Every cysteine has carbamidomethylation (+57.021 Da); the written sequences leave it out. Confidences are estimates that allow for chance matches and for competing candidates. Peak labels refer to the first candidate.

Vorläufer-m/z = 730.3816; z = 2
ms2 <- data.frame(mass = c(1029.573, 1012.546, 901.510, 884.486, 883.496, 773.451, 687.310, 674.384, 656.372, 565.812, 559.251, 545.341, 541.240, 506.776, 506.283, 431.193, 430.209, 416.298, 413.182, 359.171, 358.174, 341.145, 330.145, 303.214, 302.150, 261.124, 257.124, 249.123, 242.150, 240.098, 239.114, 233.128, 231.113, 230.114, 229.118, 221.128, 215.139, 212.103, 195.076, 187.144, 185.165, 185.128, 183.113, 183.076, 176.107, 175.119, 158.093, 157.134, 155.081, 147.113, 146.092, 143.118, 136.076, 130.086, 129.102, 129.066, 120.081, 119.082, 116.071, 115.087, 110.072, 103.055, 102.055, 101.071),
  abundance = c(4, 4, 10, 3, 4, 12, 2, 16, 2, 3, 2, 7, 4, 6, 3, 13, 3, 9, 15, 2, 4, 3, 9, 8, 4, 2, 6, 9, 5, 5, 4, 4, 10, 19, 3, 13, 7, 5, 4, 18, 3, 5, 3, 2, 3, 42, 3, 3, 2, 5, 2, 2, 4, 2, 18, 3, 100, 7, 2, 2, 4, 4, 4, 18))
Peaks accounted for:
- y1, 175.119
- y2, 303.214
- y3, 416.298
- y4, 545.341
- y5, 674.384
- y6, 773.451
- y7, 901.510
- y8, 1029.573
- y9++, 565.812
- b2, 183.076
- b3, 330.145
- b4, 431.193
- b5, 559.251
- b6, 687.310
- y1-NH3, 158.093
- y5-H2O, 656.372
- y7-H2O, 883.496
- y7-NH3, 884.486
- y8-NH3, 1012.546
- y8-H2O++, 506.283
- y8-NH3++, 506.776
- b4-H2O, 413.182
- b5-H2O, 541.240
- a2, 155.081
- a3, 302.150
- internal-TQ-H2O, 212.103
- internal-FT-CO, 221.128
- internal-VE, 229.118
- internal-TQ, 230.114
- internal-FT-H2O, 231.113
- internal-FT, 249.123
- internal-QQ, 257.124
- internal-TQQ, 358.174
- imm. Q, 101.071
- imm. E, 102.055
- imm. F, 120.081
Candidate sequences:
#1 [-17.0265]-QAFTQQVEELKR [0.99]
Modifications: cyclisation to pyroglutamate on the N-terminus
Theoretical neutral mass: 1458.7467 Da
Error: +1.3 ppm
Explained intensity: 74%
Bonds covered: 10 of 11
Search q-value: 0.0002
Measured neutral mass: 1458.749 Da

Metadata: Proteolysis: trypsin. Tandem mass spectra were obtained on Q Exactive by means of HCD fragmentation.